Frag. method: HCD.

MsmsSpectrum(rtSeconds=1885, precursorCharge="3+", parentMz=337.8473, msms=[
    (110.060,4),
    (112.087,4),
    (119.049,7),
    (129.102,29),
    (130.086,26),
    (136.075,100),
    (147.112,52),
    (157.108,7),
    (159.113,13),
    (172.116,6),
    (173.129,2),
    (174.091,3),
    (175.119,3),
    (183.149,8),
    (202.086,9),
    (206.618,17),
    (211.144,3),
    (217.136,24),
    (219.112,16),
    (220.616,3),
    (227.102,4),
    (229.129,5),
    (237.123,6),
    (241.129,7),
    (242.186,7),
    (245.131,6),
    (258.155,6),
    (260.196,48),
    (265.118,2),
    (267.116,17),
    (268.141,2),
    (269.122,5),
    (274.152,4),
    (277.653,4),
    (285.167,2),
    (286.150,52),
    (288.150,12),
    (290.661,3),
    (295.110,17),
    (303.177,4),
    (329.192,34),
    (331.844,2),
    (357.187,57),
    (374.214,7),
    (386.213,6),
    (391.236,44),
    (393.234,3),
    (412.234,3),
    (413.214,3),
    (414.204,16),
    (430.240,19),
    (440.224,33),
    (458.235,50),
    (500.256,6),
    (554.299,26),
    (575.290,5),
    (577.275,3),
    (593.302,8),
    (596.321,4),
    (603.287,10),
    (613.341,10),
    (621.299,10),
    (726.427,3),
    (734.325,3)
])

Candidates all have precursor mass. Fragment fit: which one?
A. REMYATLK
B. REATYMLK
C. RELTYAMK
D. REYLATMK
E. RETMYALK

Chosen: B (REATYMLK).

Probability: 99%
Fragment assignments:
- 147.112: y1
- 260.196: y2
- 391.236: y3
- 554.299: y4
- 277.653: y4²⁺
- 286.150: b2
- 357.187: b3
- 458.235: b4
- 621.299: b5
- 129.102: y1-H2O
- 130.086: y1-NH3
- 242.186: y2-H2O
- 374.214: y3-NH3
- 268.141: b2-H2O
- 269.122: b2-NH3
- 440.224: b4-H2O
- 220.616: b4-H2O²⁺
- 603.287: b5-H2O
- 734.325: b6-H2O
- 258.155: a2
- 329.192: a3
- 430.240: a4
- 593.302: a5
- 331.844: precursor-H2O³⁺
- 217.136: int. ML-CO
- 237.123: int. TY-CO
- 245.131: int. ML
- 265.118: int. TY
- 267.116: int. YM-CO
- 295.110: int. YM
- 112.087: imm R-NH3
- 136.075: imm Y